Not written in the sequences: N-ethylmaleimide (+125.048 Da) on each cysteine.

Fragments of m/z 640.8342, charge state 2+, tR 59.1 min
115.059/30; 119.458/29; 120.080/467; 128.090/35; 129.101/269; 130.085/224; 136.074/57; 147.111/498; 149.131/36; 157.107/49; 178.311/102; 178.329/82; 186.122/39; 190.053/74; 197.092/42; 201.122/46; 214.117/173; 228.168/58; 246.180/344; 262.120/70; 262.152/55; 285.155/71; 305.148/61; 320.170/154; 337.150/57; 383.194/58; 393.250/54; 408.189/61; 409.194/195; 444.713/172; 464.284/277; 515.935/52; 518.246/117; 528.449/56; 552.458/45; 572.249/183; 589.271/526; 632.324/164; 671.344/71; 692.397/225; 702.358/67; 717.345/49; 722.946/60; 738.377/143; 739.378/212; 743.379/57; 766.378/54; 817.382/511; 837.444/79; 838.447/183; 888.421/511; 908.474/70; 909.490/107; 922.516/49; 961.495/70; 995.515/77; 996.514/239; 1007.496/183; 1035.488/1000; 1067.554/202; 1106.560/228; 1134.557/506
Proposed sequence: RYPGN(+0.98)LDAFVK
Conf.: very strong, 98%
Monoisotopic mass: 1279.6561 Da
Precursor error: -1.7 ppm
Share of listed intensity explained: 71%
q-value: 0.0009
Precursor neutral mass: 1279.654 Da
Residues whose order the peaks leave open: R1-Y2, P3-N5
Annotation:
115.059/30 "n/a"; 119.458/29 "n/a"; 120.080/467 "imm(F)"; 128.090/35 "n/a"; 129.101/269 "y1-H2O"; 130.085/224 "y1-NH3"; 136.074/57 "imm(Y)"; 147.111/498 "y1"; 149.131/36 "n/a"; 157.107/49 "n/a"; 178.311/102 "n/a"; 178.329/82 "n/a"; 186.122/39 "n/a"; 190.053/74 "n/a"; 197.092/42 "n/a"; 201.122/46 "n/a"; 214.117/173 "n/a"; 228.168/58 "y2-H2O"; 246.180/344 "y2"; 262.120/70 "n/a"; 262.152/55 "n/a"; 285.155/71 "n/a"; 305.148/61 "n/a"; 320.170/154 "b2"; 337.150/57 "n/a"; 383.194/58 "internal-PGN(+0.98)L"; 393.250/54 "y3"; 408.189/61 "n/a"; 409.194/195 "b7^2"; 444.713/172 "b8^2"; 464.284/277 "y4"; 515.935/52 "n/a"; 518.246/117 "b9^2"; 528.449/56 "n/a"; 552.458/45 "n/a"; 572.249/183 "b5-NH3"; 589.271/526 "b5"; 632.324/164 "prec-NH3^2"; 671.344/71 "n/a"; 692.397/225 "y6"; 702.358/67 "b6"; 717.345/49 "n/a"; 722.946/60 "n/a"; 738.377/143 "n/a"; 739.378/212 "n/a"; 743.379/57 "n/a"; 766.378/54 "n/a"; 817.382/511 "b7"; 837.444/79 "n/a"; 838.447/183 "n/a"; 888.421/511 "b8"; 908.474/70 "n/a"; 909.490/107 "n/a"; 922.516/49 "n/a"; 961.495/70 "y9"; 995.515/77 "n/a"; 996.514/239 "n/a"; 1007.496/183 "a9"; 1035.488/1000 "b9"; 1067.554/202 "n/a"; 1106.560/228 "y10-H2O"; 1134.557/506 "b10"

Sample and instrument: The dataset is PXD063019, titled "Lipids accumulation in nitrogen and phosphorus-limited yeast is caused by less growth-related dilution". The study's record names Yarrowia lipolytica and Rhodotorula toruloides. Experimental condition: strain: IFO0880; material: cells; method: label-free data-dependent acquisition, Orbitrap Fusion Lumos. Digestion was done with trypsin. The fragmentation method was HCD.